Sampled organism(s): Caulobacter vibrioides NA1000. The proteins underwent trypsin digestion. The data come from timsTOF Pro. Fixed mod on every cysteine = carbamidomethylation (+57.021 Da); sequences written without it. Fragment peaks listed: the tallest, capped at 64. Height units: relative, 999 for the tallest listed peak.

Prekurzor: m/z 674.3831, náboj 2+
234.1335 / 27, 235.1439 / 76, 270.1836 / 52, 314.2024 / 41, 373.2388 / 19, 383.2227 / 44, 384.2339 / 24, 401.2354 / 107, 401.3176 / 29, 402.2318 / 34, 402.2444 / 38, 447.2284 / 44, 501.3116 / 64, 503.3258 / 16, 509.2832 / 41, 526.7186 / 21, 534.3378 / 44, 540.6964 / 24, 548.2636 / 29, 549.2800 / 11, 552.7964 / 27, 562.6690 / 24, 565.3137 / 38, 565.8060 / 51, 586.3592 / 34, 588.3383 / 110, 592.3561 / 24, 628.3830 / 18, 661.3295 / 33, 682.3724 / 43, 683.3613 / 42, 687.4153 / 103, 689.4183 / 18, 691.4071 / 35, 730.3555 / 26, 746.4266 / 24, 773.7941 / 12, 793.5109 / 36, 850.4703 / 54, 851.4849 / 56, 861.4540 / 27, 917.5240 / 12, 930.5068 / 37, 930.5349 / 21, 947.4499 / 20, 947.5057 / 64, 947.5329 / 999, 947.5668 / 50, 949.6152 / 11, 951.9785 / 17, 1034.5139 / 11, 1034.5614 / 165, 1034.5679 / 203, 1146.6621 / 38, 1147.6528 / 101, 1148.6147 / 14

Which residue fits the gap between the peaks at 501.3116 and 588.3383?
Gap: 87.0267 | Match: serine (S) | Residue mass: 87.0320

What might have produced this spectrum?
  SLLSPYVSNVIR: confident

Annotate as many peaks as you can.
[(501.3116, "y4"), (588.3383, "y5 +S"), (687.4153, "y6 +V"), (850.4703, "y7 +Y"), (947.5329, "y8 +P"), (1034.5614, "y9 +S"), (1147.6528, "y10 +L"), (314.2024, "b3 +SLL"), (401.2354, "b4 +S"), (930.5068, "y8-17"), (565.3137, "y10-18^2"), (565.8060, "y10-17^2"), (383.2227, "b4-18")]

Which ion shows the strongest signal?
Peak m/z 947.5329 -> y8: the last 8 residues (PYVSNVIR), charge 1+.

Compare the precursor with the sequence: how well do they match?
The calculated m/z equals 674.3852; accordingly, the error equals -3.1 ppm.